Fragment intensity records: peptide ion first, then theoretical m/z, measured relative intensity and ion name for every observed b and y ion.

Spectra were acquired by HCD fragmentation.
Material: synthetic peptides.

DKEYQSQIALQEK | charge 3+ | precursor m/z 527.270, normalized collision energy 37
147.113 / 16 [y1];
244.129 / 15 [b2];
276.155 / 23 [y2];
332.650 / 7 [b5^2];
373.172 / 24 [b3];
376.167 / 3 [b6^2];
404.214 / 19 [y3];
517.298 / 43 [y4];
536.235 / 23 [b4];
588.335 / 100 [y5];
664.294 / 18 [b5];
701.419 / 47 [y6];
751.326 / 9 [b6];
879.384 / 10 [b7];
916.510 / 3 [y8]

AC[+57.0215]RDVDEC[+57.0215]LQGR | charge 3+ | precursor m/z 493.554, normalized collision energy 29
175.119 / 35 [y1];
232.140 / 36 [y2];
237.145 / 3 [y4^2];
252.105 / 4 [b4^2];
317.160 / 10 [y5^2];
359.153 / 19 [b6^2];
360.199 / 100 [y3];
381.682 / 4 [y6^2];
423.674 / 12 [b7^2];
473.283 / 83 [y4];
503.203 / 22 [b4];
602.271 / 17 [b5];
624.294 / 12 [y10^2];
633.314 / 64 [y5];
704.309 / 19 [y11^2];
717.298 / 56 [b6];
762.356 / 18 [y6];
846.341 / 42 [b7];
877.383 / 13 [y7];
1006.372 / 18 [b8]

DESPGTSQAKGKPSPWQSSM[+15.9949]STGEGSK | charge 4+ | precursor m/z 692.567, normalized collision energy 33
147.113 / 5 [y1];
234.145 / 3 [y2];
245.077 / 100 [b2];
291.166 / 12 [y3];
332.109 / 19 [b3];
406.676 / 2 [y8^2];
420.209 / 2 [y4];
450.192 / 3 [y9^2];
477.230 / 10 [y5];
578.278 / 7 [y6];
593.789 / 4 [b12^2];
665.310 / 16 [y7];
699.304 / 8 [y13^2];
727.680 / 3 [y21^3];
761.362 / 6 [y22^3];
780.369 / 15 [y23^3];
783.354 / 2 [b23^3];
812.345 / 8 [y8];
812.720 / 64 [y24^3];
841.731 / 44 [y25^3];
883.904 / 5 [y17^2];
899.378 / 9 [y9];
947.952 / 4 [y18^2];
983.470 / 5 [y19^2];
986.410 / 23 [y10];
1047.500 / 2 [y20^2];
1091.016 / 4 [y21^2];
1114.468 / 7 [y11];
1170.050 / 3 [y23^2];
1397.600 / 2 [y13];
1581.685 / 2 [y15]

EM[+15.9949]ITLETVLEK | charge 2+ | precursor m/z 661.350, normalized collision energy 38
147.113 / 41 [y1];
276.155 / 45 [y2];
277.085 / 100 [b2];
389.239 / 95 [y3];
390.169 / 9 [b3];
488.308 / 32 [y4];
491.217 / 4 [b4];
589.356 / 44 [y5];
604.301 / 1 [b5];
718.398 / 45 [y6];
733.344 / 1 [b6];
831.482 / 40 [y7];
932.530 / 51 [y8];
1045.614 / 19 [y9]

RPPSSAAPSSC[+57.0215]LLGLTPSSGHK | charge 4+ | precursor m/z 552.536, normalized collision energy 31
147.113 / 53 [y1];
298.661 / 30 [b6^2];
306.659 / 26 [y6^2];
334.180 / 34 [b7^2];
341.193 / 5 [y3];
357.182 / 14 [y7^2];
442.235 / 6 [y9^2];
514.264 / 13 [y15^3];
515.257 / 18 [y5];
525.278 / 34 [b5];
596.315 / 100 [b6];
612.310 / 95 [y6];
662.838 / 9 [b13^2];
667.352 / 95 [b7];
678.851 / 11 [y13^2];
691.348 / 10 [b14^2];
713.358 / 43 [y7];
722.367 / 18 [y14^2];
770.893 / 79 [y15^2];
798.414 / 6 [b16^2];
806.412 / 9 [y16^2];
826.442 / 8 [y8];
883.463 / 36 [y9];
885.446 / 8 [y18^2];
996.547 / 19 [y10]

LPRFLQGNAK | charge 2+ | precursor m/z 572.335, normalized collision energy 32
147.113 / 100 [y1];
211.144 / 4 [b2];
218.150 / 36 [y2];
332.193 / 19 [y3];
367.245 / 9 [b3];
378.232 / 4 [b6^2];
406.742 / 2 [b7^2];
463.764 / 11 [b8^2];
467.267 / 8 [y8^2];
499.283 / 12 [b9^2];
514.314 / 43 [b4];
515.793 / 44 [y9^2];
517.273 / 8 [y5];
627.398 / 17 [b5];
630.357 / 4 [y6];
755.456 / 40 [b6];
777.425 / 11 [y7];
926.521 / 50 [b8];
933.526 / 3 [y8];
997.558 / 48 [b9];
1030.579 / 6 [y9]

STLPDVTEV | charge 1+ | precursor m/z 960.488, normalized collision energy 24
247.129 / 1 [y2];
302.171 / 2 [b3];
348.177 / 1 [y3];
447.245 / 1 [y4];
514.251 / 8 [b5];
613.319 / 35 [b6];
659.325 / 100 [y6];
714.367 / 14 [b7];
772.409 / 14 [y7];
843.409 / 15 [b8]

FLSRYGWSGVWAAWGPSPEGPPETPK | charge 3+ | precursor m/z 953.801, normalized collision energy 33
147.113 / 15 [y1];
244.166 / 43 [y2];
261.160 / 8 [b2];
345.213 / 13 [y3];
476.243 / 64 [y9^2];
519.759 / 8 [y10^2];
568.285 / 16 [y11^2];
571.309 / 8 [y5];
596.796 / 18 [y12^2];
668.361 / 55 [y6];
670.333 / 23 [b11^2];
705.851 / 22 [b12^2];
724.378 / 12 [b6];
725.383 / 68 [y7];
741.370 / 10 [b13^2];
834.410 / 10 [b14^2];
854.425 / 19 [y8];
862.920 / 25 [b15^2];
910.457 / 12 [b7];
951.478 / 100 [y9];
997.489 / 9 [b8];
1038.510 / 32 [y10];
1054.510 / 20 [b9];
1135.563 / 83 [y11];
1153.579 / 56 [b10];
1192.584 / 98 [y12];
1193.574 / 56 [b22^2];
1339.658 / 13 [b11];
1378.664 / 19 [y13];
1410.695 / 20 [b12];
1449.701 / 12 [y14];
1481.732 / 36 [b13];
1724.833 / 18 [b15]

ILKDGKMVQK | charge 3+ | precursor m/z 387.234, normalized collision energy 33
147.113 / 56 [y1];
227.175 / 10 [b2];
275.171 / 23 [y2];
345.702 / 17 [y6^2];
374.240 / 31 [y3];
403.215 / 8 [y7^2];
467.263 / 56 [y8^2];
470.297 / 14 [b4];
505.280 / 44 [y4];
523.805 / 28 [y9^2];
633.375 / 6 [y5];
690.397 / 32 [y6];
805.424 / 100 [y7];
933.519 / 11 [y8]

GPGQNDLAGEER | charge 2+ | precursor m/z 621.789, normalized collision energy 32
155.081 / 30 [b2];
175.119 / 18 [y1];
212.103 / 13 [b3];
304.162 / 37 [y2];
340.162 / 23 [b4];
433.204 / 5 [y3];
454.204 / 7 [b5];
490.226 / 56 [y4];
516.241 / 3 [y9^2];
561.263 / 81 [y5];
569.231 / 6 [b6];
593.278 / 37 [y11^2];
674.347 / 61 [y6];
682.315 / 3 [b7];
753.353 / 2 [b8];
789.374 / 55 [y7];
903.417 / 100 [y8];
939.417 / 2 [b10];
1031.475 / 13 [y9];
1088.497 / 70 [y10]

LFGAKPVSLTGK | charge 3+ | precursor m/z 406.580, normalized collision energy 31
147.113 / 9 [y1];
204.134 / 15 [y2];
261.160 / 7 [b2];
305.182 / 18 [y3];
351.213 / 6 [y7^2];
415.261 / 14 [y8^2];
418.266 / 5 [y4];
479.290 / 39 [y10^2];
505.298 / 17 [y5];
552.824 / 48 [y11^2];
604.366 / 5 [y6];
701.419 / 100 [y7];
800.466 / 4 [b8];
829.514 / 5 [y8];
900.551 / 2 [y9];
957.573 / 2 [y10]